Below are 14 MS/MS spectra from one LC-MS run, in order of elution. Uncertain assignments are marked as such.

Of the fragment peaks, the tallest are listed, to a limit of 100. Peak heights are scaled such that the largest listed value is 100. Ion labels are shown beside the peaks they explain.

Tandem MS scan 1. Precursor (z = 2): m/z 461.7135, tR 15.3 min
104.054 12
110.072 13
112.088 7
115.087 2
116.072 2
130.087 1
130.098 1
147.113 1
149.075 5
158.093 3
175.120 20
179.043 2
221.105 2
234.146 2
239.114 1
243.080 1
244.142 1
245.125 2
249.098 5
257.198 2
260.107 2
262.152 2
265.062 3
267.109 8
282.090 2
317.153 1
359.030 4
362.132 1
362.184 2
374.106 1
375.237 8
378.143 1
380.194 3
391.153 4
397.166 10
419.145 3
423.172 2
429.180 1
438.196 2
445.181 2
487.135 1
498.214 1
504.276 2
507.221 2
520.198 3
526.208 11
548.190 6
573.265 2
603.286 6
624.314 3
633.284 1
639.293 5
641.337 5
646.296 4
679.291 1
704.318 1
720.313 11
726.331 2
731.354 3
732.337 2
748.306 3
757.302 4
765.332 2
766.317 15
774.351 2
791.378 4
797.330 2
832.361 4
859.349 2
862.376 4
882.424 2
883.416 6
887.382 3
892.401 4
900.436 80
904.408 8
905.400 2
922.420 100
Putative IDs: unidentified

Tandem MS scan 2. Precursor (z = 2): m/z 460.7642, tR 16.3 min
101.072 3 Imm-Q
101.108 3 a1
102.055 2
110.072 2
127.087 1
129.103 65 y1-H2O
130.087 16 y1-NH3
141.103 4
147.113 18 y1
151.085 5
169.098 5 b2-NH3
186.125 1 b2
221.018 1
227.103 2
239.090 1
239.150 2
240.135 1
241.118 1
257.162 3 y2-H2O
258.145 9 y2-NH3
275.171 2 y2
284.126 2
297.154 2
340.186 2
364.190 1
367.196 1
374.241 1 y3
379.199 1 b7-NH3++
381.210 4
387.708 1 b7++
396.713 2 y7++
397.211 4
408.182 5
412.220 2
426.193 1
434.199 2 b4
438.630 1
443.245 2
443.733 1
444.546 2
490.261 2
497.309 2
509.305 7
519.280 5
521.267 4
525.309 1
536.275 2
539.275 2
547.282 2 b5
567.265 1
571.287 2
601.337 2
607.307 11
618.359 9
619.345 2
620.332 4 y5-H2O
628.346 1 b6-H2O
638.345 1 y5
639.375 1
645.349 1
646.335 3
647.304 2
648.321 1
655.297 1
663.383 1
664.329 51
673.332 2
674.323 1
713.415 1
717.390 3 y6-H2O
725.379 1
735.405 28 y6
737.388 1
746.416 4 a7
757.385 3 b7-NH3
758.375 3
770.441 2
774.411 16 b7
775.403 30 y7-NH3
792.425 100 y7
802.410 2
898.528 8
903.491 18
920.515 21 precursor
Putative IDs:
1. KGPEIVQK + a sodium ion in place of a proton (+21.982 Da) (site open) (confidence 90%)

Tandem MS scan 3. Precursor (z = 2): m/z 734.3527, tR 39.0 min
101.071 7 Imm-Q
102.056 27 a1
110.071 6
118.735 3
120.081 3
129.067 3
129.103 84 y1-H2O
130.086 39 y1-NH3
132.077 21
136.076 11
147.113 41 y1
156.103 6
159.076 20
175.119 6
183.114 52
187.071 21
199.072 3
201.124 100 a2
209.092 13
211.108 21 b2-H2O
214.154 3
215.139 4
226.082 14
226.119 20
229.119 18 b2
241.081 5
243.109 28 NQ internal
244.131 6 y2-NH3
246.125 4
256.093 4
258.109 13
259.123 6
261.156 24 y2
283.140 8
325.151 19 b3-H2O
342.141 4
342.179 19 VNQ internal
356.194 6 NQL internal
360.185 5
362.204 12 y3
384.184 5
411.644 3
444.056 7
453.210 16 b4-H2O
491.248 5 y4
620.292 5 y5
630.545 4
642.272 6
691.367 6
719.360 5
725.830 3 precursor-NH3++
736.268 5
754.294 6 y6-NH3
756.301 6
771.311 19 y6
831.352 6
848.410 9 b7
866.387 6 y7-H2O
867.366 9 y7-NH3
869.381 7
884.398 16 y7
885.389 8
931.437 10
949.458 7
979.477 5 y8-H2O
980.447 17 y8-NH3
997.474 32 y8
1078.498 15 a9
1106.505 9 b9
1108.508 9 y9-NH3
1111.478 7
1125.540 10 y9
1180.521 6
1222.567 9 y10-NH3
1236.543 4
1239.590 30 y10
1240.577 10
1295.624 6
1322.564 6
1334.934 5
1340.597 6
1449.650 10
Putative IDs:
1. EVNQLIEEETNK and a sodium ion in place of a proton (+21.982 Da), position not fixed by the fragments (confidence 90%)

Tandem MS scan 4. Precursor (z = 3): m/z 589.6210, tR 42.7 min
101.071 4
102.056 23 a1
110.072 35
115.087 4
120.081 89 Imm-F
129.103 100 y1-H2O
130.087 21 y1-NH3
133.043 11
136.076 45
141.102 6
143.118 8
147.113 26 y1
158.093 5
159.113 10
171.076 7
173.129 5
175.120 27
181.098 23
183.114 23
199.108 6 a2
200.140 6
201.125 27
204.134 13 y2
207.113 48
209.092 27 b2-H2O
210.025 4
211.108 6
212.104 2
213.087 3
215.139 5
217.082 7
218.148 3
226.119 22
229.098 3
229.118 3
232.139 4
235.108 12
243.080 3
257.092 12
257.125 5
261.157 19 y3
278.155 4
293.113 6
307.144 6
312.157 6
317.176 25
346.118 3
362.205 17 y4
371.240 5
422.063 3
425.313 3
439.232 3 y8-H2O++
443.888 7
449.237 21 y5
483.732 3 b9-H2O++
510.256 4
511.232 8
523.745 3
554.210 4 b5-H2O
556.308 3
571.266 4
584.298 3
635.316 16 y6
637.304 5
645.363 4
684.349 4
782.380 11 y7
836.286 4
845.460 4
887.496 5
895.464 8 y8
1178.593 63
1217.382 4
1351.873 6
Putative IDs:
1. EPEDTGNKLFWSTGGK as its M+1 isotope (confidence 99%)

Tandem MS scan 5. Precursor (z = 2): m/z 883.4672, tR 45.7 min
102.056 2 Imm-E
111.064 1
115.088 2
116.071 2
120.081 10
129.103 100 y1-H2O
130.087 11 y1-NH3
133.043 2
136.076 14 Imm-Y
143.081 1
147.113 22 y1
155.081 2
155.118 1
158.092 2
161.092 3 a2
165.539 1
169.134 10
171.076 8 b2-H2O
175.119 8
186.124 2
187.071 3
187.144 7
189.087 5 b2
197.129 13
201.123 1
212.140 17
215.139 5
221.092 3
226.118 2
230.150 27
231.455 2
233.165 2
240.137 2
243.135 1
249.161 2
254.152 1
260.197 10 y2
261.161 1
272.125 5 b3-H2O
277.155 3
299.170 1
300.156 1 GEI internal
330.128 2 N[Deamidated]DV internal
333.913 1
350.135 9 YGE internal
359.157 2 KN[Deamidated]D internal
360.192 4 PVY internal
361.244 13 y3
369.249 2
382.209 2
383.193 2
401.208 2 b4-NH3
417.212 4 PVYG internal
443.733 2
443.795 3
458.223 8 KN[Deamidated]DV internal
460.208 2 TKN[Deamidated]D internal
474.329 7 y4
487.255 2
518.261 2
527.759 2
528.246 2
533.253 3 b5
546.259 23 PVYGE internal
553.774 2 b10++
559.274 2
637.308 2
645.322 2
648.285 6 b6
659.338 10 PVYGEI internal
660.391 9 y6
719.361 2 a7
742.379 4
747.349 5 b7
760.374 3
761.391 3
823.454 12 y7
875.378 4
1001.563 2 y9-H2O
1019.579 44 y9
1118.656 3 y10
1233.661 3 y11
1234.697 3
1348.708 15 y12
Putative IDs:
1. TSTKN[Deamidated]DVPVYGEITLK (confidence 98%)

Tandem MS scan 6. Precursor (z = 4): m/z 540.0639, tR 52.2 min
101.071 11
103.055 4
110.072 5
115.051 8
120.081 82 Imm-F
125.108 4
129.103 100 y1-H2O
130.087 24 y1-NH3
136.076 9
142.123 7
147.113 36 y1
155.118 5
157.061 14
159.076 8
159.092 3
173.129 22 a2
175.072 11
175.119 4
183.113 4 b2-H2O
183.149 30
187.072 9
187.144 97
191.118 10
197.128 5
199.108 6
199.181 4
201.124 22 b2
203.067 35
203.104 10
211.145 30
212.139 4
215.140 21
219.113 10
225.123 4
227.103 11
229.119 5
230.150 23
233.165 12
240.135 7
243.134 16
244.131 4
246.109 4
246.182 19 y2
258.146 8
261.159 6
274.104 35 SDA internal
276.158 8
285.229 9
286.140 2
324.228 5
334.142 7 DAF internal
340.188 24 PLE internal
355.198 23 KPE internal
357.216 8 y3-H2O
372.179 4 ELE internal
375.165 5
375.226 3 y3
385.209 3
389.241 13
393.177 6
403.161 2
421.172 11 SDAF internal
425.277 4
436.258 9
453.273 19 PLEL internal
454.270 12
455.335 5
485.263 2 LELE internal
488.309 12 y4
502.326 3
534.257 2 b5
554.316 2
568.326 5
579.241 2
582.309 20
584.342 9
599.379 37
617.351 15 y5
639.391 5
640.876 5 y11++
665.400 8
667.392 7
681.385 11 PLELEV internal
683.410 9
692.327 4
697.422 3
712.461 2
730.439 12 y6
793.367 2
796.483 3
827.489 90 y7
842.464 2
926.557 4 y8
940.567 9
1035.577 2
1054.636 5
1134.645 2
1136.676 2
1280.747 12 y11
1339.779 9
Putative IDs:
1. LSDAFITKPEKVPLELEVK as its M+1 isotope (confidence 99%)

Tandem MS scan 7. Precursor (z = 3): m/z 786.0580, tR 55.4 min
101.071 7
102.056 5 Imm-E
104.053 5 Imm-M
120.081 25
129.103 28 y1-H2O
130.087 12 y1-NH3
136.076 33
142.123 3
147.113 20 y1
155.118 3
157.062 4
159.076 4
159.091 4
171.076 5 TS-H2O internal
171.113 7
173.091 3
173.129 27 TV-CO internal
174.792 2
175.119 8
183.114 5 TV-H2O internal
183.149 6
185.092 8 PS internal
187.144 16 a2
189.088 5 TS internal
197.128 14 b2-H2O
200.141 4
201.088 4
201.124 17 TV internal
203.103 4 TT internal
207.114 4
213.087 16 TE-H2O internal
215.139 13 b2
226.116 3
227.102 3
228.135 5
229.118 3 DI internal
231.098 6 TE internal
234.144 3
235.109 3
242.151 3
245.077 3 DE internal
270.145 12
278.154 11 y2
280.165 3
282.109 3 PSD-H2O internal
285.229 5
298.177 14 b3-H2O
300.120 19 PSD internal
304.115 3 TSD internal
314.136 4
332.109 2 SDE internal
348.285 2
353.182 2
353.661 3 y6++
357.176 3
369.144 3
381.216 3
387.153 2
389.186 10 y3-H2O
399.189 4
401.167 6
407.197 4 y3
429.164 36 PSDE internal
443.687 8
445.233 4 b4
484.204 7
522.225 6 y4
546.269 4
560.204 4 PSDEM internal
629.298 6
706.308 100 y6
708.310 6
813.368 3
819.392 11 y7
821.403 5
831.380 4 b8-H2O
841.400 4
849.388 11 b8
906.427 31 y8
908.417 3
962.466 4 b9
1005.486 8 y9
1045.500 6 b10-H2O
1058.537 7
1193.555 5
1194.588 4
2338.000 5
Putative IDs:
1. LTTETTSDITVSTVSLPSDEMK as its M+1 isotope (confidence 99%)

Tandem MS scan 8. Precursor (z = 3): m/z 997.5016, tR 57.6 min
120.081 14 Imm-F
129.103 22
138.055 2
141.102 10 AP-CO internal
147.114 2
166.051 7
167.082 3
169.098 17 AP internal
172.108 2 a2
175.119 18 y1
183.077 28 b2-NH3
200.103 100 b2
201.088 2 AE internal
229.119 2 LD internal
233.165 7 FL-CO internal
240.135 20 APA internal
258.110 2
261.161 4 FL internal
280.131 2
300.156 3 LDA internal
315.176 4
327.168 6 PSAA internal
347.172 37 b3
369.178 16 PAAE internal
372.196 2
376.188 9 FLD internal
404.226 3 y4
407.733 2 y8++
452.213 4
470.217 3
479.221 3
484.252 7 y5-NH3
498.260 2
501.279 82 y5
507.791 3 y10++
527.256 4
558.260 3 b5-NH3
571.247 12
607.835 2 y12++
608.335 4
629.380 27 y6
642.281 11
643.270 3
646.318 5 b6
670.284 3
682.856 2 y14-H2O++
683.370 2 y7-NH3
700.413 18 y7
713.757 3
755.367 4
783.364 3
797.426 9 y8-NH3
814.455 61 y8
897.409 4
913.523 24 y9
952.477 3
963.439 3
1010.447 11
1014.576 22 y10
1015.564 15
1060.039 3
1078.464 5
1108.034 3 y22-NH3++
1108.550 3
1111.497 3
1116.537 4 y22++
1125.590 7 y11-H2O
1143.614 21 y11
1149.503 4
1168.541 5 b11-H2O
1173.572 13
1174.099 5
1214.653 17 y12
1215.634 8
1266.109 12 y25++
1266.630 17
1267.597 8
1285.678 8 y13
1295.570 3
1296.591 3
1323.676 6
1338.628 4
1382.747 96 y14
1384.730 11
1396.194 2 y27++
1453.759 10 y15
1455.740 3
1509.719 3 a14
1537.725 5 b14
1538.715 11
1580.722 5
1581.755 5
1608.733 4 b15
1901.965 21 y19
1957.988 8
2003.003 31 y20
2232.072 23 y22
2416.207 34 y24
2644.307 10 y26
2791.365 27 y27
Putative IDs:
1. AQFLDALNDTPSLEAPAAETVNAKPSAAR, carrying a sodium ion in place of a proton (+21.982 Da) at an undetermined site (confidence 90%)

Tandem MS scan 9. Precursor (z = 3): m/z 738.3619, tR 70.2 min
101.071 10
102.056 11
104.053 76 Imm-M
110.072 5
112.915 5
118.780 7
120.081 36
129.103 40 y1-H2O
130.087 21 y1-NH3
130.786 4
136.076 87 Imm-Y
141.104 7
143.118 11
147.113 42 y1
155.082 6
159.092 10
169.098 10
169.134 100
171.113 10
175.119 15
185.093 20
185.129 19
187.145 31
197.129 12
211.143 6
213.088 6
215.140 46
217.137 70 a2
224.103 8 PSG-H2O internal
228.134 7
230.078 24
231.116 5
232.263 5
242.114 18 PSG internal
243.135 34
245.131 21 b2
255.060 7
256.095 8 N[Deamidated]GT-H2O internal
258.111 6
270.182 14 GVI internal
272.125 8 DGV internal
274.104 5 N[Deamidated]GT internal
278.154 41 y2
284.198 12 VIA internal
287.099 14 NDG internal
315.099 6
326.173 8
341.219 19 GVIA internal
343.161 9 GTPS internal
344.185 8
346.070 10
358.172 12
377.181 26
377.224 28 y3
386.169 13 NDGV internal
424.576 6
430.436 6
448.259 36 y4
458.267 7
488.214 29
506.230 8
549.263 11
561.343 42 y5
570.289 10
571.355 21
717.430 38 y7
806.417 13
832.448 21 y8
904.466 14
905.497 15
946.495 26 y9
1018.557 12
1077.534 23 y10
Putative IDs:
1. LMN[Deamidated]GTPSGYTLMNDGVIAVMK (confidence 90%)

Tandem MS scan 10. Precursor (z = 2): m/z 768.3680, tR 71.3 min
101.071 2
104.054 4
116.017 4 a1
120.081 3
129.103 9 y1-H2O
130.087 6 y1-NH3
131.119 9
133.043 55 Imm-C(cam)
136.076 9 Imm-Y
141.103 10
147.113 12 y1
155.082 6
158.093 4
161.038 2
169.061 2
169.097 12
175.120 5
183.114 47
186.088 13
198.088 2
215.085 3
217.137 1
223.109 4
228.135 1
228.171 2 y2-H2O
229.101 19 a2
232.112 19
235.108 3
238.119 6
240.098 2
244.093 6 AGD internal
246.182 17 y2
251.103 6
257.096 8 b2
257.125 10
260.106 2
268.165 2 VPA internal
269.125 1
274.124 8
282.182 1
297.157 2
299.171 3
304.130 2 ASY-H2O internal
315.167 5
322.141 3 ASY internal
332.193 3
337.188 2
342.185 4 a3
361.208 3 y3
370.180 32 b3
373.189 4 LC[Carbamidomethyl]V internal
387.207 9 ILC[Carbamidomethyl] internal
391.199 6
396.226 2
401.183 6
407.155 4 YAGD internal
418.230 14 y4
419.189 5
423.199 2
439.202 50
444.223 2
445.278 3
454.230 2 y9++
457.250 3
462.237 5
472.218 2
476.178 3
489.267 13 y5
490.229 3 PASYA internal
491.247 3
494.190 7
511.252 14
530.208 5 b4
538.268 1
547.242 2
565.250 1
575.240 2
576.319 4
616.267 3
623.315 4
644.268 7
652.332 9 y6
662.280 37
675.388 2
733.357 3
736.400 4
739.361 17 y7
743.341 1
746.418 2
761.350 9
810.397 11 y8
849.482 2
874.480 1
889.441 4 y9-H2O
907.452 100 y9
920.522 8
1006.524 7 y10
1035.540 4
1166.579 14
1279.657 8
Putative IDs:
1. C[Pyro-carbamidomethyl]ILC[Carbamidomethyl]VPASYAGDVK (confidence 75%)

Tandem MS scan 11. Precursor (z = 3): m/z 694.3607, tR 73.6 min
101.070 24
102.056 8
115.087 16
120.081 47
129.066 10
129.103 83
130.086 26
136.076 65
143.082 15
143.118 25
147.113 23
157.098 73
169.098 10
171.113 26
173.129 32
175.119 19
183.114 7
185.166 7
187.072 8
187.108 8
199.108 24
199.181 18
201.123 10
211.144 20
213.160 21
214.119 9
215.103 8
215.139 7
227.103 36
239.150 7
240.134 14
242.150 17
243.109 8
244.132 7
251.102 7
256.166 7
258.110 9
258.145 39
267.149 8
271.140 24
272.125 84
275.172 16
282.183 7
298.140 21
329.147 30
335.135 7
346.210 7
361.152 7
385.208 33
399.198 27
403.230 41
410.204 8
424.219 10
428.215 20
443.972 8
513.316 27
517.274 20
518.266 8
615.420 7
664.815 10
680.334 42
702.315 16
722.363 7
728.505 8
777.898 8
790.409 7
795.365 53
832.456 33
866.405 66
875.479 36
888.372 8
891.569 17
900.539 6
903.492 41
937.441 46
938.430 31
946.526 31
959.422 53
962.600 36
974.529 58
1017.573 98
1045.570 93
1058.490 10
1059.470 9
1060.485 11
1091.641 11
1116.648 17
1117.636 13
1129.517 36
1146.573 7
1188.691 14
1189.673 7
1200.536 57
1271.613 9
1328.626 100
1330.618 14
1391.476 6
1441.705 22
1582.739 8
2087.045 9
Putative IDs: unidentified

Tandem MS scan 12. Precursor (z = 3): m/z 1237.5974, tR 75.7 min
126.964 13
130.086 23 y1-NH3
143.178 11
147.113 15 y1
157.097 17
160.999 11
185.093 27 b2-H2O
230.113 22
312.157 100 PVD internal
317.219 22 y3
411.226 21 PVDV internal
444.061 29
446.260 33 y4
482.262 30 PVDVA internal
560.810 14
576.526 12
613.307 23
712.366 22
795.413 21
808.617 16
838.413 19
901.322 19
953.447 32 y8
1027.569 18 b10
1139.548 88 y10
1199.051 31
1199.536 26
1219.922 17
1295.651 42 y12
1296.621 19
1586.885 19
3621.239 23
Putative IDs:
1. TTLPVDVAMVTVSPPDENGMC[Carbamidomethyl]SLGVSVDYTQEAVK as its M+1 isotope (confidence 35%)
2. TTLPVDVAMVTVSPPDEN[Deamidated]GMC[Carbamidomethyl]SLGVSVDYTQEAVK (confidence 25%)

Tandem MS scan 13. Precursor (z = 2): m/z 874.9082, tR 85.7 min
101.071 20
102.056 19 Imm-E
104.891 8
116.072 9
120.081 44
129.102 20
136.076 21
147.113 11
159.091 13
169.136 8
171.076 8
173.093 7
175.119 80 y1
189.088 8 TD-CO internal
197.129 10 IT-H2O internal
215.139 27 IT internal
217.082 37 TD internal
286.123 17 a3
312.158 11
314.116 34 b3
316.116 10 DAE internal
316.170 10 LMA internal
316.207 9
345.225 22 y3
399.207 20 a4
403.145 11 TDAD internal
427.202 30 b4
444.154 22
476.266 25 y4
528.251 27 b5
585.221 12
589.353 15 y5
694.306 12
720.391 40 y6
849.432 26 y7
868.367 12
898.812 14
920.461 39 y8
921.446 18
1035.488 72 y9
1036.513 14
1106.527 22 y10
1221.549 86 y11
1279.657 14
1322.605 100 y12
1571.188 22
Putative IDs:
1. C[Pyro-carbamidomethyl]GLITDADAEMLMAVR (confidence 70%)

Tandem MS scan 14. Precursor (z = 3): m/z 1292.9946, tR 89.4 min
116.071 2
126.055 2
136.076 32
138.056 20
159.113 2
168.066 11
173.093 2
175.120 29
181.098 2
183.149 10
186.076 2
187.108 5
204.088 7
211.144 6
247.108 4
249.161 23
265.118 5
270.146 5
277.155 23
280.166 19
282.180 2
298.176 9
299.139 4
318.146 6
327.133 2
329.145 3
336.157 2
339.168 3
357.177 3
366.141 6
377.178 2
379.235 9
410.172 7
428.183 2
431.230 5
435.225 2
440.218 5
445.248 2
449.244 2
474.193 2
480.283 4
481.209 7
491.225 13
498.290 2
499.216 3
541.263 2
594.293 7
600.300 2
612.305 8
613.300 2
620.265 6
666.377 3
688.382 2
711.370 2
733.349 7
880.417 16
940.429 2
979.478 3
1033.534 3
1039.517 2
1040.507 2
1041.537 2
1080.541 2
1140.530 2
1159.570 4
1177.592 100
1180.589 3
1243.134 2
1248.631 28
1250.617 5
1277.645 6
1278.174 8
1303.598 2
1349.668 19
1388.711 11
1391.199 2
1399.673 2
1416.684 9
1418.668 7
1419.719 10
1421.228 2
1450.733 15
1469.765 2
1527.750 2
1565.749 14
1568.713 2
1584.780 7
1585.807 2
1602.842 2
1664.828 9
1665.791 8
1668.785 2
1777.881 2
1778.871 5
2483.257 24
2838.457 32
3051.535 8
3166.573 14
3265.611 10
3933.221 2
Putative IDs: not identified

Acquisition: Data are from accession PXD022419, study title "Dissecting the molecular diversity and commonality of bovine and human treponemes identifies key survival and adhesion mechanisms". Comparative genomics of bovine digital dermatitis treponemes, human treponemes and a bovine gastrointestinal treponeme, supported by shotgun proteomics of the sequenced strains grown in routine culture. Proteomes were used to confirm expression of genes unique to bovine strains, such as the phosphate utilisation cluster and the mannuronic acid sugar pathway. Recorded for this sample: material: cell pellet. Digestion of the proteins employed trypsin. What were the spectra measured on? Q Exactive.